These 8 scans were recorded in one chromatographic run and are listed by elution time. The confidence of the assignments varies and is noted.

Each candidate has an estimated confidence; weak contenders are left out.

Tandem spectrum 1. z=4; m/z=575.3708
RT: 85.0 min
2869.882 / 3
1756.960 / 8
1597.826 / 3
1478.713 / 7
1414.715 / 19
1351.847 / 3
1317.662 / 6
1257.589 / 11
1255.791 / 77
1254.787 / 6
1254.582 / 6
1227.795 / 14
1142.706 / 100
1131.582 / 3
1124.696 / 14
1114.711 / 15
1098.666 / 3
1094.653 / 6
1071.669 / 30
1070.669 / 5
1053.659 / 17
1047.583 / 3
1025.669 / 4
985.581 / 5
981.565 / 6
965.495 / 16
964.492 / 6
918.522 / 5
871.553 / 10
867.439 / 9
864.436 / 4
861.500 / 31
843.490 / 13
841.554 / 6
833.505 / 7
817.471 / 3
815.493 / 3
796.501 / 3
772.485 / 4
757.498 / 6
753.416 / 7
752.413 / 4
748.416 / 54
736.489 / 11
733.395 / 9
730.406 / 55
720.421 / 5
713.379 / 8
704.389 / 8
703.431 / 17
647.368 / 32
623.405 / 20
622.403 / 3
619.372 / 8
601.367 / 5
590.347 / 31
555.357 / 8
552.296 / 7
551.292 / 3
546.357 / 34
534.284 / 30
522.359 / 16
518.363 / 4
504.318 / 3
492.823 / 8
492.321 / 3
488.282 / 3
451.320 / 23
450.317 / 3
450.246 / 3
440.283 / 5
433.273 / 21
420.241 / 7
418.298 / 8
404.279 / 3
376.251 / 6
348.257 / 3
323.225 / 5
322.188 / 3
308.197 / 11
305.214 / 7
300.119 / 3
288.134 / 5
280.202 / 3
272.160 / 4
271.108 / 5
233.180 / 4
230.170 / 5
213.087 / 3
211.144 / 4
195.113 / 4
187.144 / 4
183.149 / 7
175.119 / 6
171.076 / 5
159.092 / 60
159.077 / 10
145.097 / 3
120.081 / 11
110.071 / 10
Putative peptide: (tmtpro)-DNIGLVLLLQPK(tmtpro)IPR via the M+1 peak (good)
Formula: C94[13C]14H187N23[15N]4O26
Cleavages seen: 8 of 14
Neutral mass: 2297.454 Da (M+1 peak)
Order taken from the database: V6-L8, Q10-P14
Peak labels: 1142.706 = b8; 1255.791 = b9; 647.368 = b3; 534.284 = b2; 1053.659 = b14-NH3^2; 1114.711 = a8; 1124.696 = b8-H2O; 1227.795 = a9; 704.389 = b4; 619.372 = a3; 420.241 = b1; 305.214 = whole tag; 175.119 = y1; 817.471 = b5

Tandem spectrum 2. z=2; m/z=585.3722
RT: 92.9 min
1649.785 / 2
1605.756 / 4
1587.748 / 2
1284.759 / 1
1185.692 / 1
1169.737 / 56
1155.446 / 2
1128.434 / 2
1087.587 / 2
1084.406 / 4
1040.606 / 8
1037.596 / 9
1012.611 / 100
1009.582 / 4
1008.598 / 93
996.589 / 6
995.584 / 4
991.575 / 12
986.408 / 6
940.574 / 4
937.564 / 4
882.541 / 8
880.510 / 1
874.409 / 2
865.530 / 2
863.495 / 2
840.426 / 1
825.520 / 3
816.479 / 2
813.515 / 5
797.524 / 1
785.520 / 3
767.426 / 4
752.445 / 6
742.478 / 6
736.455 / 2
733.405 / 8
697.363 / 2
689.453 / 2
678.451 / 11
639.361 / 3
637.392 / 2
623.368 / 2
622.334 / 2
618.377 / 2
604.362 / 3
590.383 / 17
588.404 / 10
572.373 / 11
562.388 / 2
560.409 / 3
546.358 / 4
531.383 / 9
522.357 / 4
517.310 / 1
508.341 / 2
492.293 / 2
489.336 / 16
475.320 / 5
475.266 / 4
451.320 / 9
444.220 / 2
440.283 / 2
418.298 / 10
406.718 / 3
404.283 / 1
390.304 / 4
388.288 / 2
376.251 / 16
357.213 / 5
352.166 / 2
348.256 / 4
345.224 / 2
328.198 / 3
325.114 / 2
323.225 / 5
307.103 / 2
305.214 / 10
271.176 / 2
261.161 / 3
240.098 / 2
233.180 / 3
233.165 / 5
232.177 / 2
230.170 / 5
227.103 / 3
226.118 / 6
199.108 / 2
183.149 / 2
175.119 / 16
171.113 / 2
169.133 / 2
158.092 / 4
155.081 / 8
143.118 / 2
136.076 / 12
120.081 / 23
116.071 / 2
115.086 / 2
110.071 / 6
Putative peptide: (tmtpro)-ILFFGLR (firm)
Formula: C52[13C]7H93N11[15N]2O11
Precursor mass error: +0.5 ppm
Cleavages seen: 6 of 6
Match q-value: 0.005
Neutral mass: 1168.730 Da
Order taken from the database: none
Peak labels: 1169.737 = prec; 120.081 = F immonium; 175.119 = y1; 678.451 = b3; 418.298 = b1; 305.214 = whole tag; 531.383 = b2; 882.541 = b5; 752.445 = y6; 158.092 = y1-NH3; 390.304 = a1; 475.266 = y4-NH3; 825.520 = b4; 328.198 = y3-NH3; 639.361 = y5; 622.334 = y5-NH3; 492.293 = y4; 271.176 = y2-NH3; 345.224 = y3; 797.524 = a4

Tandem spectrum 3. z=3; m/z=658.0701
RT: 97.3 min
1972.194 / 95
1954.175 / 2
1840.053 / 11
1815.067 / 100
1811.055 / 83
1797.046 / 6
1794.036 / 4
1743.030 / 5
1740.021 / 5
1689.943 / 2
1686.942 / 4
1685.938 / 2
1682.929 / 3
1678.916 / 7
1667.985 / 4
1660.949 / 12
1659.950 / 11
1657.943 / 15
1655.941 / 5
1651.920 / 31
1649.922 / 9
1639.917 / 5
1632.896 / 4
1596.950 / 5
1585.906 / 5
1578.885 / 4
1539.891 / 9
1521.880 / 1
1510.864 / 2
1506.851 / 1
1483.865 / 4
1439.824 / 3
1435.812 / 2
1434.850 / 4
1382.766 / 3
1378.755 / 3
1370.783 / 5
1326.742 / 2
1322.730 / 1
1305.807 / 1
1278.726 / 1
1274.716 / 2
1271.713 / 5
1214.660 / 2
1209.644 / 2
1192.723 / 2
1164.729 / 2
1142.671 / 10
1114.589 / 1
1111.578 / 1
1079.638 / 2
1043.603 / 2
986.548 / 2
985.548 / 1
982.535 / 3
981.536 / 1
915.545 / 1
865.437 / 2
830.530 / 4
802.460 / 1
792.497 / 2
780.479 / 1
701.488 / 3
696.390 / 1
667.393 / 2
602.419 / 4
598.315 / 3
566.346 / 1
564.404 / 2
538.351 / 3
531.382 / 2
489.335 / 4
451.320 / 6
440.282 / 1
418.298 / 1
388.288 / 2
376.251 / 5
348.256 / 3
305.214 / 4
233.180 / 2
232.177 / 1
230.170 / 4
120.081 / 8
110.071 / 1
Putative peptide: no reliable match
Neutral mass: 1971.188 Da

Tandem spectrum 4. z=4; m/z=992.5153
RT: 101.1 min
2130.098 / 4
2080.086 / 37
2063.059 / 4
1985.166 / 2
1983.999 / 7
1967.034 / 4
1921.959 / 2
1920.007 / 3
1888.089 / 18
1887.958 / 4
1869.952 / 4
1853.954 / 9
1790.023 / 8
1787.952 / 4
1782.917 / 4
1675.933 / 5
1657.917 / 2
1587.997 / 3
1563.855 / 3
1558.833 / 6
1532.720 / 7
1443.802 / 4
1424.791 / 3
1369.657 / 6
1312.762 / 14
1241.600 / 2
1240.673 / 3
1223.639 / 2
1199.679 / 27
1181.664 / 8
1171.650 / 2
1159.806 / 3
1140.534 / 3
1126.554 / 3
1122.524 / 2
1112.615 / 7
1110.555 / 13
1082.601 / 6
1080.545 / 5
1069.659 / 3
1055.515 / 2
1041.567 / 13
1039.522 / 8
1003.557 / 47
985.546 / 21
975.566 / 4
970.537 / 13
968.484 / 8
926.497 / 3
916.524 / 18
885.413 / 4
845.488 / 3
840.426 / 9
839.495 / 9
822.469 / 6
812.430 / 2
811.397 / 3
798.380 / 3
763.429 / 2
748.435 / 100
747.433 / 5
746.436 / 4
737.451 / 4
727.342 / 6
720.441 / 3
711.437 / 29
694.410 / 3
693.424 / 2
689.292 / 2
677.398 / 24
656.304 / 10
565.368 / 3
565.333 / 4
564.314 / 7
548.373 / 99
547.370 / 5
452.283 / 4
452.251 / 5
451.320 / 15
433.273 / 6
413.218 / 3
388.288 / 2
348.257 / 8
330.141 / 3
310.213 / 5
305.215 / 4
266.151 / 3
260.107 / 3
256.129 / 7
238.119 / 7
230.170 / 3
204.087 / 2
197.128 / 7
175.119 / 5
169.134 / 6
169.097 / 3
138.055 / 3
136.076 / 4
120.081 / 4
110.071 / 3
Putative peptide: (tmtpro)-QMLAPASPVLMN(deam)GGQSPPAFQDALQAAMQYPK(tmtpro) (firm)
Formula: C164[13C]14H282N40[15N]4O51S3
Precursor mass error: -0.5 ppm
Cleavages seen: 21 of 31
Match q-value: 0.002
Neutral mass: 3966.032 Da
Order taken from the database: P8-V9, G13-S16, P17-D22, A23-L24
Peak labels: 748.435 = b4; 548.373 = y2; 1003.557 = b7; 2080.086 = y16; 711.437 = y3; 1199.679 = b9; 677.398 = b3; 985.546 = b7-H2O; 916.524 = b6; 451.320 = y1; 1312.762 = b10; 1041.567 = y6; 970.537 = y5; 656.304 = internal PPAFQD; 839.495 = y4; 1181.664 = b9-H2O; 256.129 = internal PAS; 238.119 = internal PAS-H2O; 1112.615 = y7; 197.128 = internal PV; 564.314 = b2; 822.469 = y4-NH3; 1082.601 = b8-H2O; 169.134 = internal PV-CO; 433.273 = b1; 1558.833 = b12; 310.213 = internal PVL; 452.251 = internal PASPV; 1869.952 = b16-H2O; 1887.958 = b16; 136.076 = Y immonium; 305.215 = whole tag; 120.081 = F immonium; 565.333 = internal PASPVL; 1443.802 = b11; 975.566 = a7; 2063.059 = y16-NH3; 1782.917 = b15-H2O; 169.097 = internal AP; 266.151 = internal PPA; 413.218 = internal MLAP; 694.410 = y3-NH3; 330.141 = internal GGQS; 1240.673 = y8; 260.107 = internal MQ; 845.488 = b5; 1424.791 = y10; 720.441 = a4; 693.424 = y3-H2O; 1223.639 = y8-NH3

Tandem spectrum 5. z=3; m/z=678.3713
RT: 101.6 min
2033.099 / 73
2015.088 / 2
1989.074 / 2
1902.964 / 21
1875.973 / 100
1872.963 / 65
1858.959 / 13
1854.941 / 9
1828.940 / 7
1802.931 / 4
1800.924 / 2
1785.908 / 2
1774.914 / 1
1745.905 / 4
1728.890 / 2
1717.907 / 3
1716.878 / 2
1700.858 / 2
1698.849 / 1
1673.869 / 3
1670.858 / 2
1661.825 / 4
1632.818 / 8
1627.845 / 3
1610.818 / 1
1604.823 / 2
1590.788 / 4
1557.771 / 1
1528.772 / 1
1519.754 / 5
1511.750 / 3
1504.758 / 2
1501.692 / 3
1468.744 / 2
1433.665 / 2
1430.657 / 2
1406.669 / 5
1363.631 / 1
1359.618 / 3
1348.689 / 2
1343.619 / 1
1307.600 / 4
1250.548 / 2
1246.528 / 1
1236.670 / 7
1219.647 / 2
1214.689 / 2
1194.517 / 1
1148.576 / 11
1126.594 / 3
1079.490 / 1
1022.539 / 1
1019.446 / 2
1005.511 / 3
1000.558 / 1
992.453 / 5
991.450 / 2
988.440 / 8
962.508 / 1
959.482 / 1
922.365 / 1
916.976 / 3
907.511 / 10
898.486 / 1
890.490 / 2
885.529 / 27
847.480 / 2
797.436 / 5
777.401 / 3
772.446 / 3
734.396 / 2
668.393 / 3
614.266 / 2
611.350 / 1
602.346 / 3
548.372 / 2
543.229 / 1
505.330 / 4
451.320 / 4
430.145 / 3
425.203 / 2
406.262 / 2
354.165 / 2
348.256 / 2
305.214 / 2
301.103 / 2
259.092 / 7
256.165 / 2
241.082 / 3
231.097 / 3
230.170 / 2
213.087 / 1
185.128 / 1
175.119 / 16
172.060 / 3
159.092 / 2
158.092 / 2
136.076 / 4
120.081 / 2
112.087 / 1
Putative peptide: (tmtpro)-TVYETLDIGWQLLR, carrying a sodium ion in place of a proton (+21.982 Da) at an undetermined site (good)
Neutral mass: 2032.092 Da
Peak labels: 2033.099 = prec; 885.529 = y7; 175.119 = y1; 1148.576 = b7; 1632.818 = b11; 1236.670 = y10; 797.436 = b4; 505.330 = b2; 136.076 = Y immonium; 1745.905 = b12; 668.393 = b3; 772.446 = y6; 1627.845 = y13; 1511.750 = y12-NH3; 1005.511 = y8-NH3; 1717.907 = a12; 159.092 = W immonium; 406.262 = b1; 1604.823 = a11; 1219.647 = y10-NH3; 305.214 = whole tag; 1504.758 = b10; 158.092 = y1-NH3; 1728.890 = b12-NH3; 1348.689 = y11-NH3; 898.486 = b5; 1610.818 = y13-NH3; 112.087 = R-NH3 immonium; 1528.772 = y12; 1022.539 = y8

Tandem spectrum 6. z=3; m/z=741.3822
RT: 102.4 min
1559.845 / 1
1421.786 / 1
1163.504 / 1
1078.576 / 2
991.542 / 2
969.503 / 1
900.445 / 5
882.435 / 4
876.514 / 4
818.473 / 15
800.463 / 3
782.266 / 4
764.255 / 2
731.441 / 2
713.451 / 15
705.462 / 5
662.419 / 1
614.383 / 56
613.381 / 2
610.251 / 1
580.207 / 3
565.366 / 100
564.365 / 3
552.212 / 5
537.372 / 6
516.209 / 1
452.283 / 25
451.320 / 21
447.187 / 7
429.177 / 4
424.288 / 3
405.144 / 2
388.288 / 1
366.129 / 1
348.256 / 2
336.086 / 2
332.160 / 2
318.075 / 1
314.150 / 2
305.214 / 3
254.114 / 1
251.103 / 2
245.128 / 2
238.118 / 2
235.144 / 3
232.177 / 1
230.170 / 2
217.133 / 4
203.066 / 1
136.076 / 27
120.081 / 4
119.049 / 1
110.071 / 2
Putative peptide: (tmtpro)-FIPC(triox)SPFSDYVYK(tmtpro) (good)
Formula: C92[13C]14H154N16[15N]4O29S
Precursor mass error: -0.7 ppm
Cleavages seen: 10 of 12
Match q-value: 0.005
Neutral mass: 2221.125 Da
Order taken from the database: C4-S5, P6-F7
Peak labels: 565.366 = b2; 614.383 = y2; 136.076 = Y immonium; 452.283 = b1; 451.320 = y1; 713.451 = y3; 447.187 = internal PFSD; 537.372 = a2; 900.445 = b5; 882.435 = b5-H2O; 120.081 = F immonium; 217.133 = internal PF-CO; 876.514 = y4; 305.214 = whole tag; 424.288 = a1; 580.207 = internal PC(triox)SPF; 336.086 = internal PC(triox)S; 332.160 = internal SPF; 1078.576 = y6; 991.542 = y5; 245.128 = internal PF; 314.150 = internal SPF-H2O; 366.129 = internal SDY; 318.075 = internal PC(triox)S-H2O; 610.251 = internal PFSDY; 662.419 = b3; 203.066 = internal SD

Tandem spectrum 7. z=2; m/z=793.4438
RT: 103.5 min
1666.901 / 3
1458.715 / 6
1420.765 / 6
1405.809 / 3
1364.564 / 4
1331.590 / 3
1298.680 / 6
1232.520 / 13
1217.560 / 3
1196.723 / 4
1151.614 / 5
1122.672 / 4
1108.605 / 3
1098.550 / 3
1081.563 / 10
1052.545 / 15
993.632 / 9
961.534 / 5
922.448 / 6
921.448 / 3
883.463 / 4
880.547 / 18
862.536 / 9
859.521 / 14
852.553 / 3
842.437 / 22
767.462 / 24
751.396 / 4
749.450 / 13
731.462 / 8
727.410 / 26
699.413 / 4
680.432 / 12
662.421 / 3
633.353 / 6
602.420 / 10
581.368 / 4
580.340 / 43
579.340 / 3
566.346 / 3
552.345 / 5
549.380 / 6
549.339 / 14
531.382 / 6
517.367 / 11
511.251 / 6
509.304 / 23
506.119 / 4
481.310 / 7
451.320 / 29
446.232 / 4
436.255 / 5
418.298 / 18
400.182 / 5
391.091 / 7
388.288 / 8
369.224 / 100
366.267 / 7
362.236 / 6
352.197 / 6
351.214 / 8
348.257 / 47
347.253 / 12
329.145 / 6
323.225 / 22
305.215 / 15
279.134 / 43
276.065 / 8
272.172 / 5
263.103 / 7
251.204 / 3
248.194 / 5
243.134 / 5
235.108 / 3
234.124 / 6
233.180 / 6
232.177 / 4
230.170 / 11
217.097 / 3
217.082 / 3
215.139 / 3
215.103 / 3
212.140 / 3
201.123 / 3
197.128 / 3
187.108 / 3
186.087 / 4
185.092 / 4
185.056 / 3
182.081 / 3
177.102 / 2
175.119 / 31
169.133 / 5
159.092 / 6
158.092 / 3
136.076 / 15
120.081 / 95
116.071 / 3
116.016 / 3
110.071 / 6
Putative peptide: (tmtpro)-LVYSILEGQPY (firm)
Formula: C69[13C]7H117N13[15N]2O21
Precursor mass error: +0.4 ppm
Cleavages seen: 9 of 10
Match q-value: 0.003
Neutral mass: 1584.873 Da
Order taken from the database: G8-Q9
Peak labels: 279.134 = y2; 767.462 = b4; 880.547 = b5; 418.298 = b1; 305.215 = whole tag; 136.076 = Y immonium; 749.450 = b4-H2O; 680.432 = b3; 517.367 = b2; 862.536 = b5-H2O; 993.632 = b6; 1122.672 = b7; 852.553 = a5; 662.421 = b3-H2O; 182.081 = y1

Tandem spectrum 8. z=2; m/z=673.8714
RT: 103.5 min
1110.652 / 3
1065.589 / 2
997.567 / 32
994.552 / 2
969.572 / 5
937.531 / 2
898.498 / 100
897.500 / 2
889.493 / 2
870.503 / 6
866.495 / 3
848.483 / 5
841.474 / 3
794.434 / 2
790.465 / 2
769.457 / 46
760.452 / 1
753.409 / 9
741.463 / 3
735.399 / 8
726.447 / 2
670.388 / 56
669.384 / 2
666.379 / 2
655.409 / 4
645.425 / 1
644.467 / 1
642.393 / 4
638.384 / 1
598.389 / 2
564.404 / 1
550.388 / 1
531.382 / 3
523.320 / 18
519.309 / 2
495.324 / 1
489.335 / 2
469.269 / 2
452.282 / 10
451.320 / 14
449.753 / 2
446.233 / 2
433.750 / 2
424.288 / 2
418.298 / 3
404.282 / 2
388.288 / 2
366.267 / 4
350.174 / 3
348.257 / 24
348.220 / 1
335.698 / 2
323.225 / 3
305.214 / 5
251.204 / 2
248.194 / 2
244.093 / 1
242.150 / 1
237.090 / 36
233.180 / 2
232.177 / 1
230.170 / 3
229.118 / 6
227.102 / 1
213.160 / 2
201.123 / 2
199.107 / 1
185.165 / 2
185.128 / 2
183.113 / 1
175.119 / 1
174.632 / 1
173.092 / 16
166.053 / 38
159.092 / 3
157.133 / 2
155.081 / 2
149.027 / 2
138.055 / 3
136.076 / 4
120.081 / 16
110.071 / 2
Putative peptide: (tmtpro)-FAFVEVIAM(ox) (firm)
Formula: C58[13C]7H100N10[15N]2O16S
Precursor mass error: +0.4 ppm
Cleavages seen: 8 of 8
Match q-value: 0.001
Neutral mass: 1345.728 Da
Order taken from the database: none
Peak labels: 898.498 = b5; 670.388 = b3; 769.457 = b4; 166.053 = y1; 237.090 = y2; 997.567 = b6; 523.320 = b2; 120.081 = F immonium; 173.092 = y2-CH4SO; 452.282 = b1; 229.118 = internal VE; 870.503 = a5; 305.214 = whole tag; 969.572 = a6; 642.393 = a3; 741.463 = a4; 350.174 = y3; 1110.652 = b7; 424.288 = a1; 201.123 = internal VE-CO; 157.133 = internal IA-CO; 185.128 = internal IA; 185.165 = internal VI-CO; 213.160 = internal VI; 495.324 = a2

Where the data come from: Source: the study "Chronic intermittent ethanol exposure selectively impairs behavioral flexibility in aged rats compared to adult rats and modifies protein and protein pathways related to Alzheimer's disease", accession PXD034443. The sample was prepared from Rattus norvegicus. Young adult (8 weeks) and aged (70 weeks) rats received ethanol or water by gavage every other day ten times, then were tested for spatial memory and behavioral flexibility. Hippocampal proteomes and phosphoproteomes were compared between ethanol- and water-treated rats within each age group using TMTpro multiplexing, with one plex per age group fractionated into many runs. Sample conditions: material: hippocampus; time: aged (70 weeks old at start); tmt mix: ethanol gavage and water gavage rats; fraction: 11. Digest: trypsin. Run on Q Exactive HF.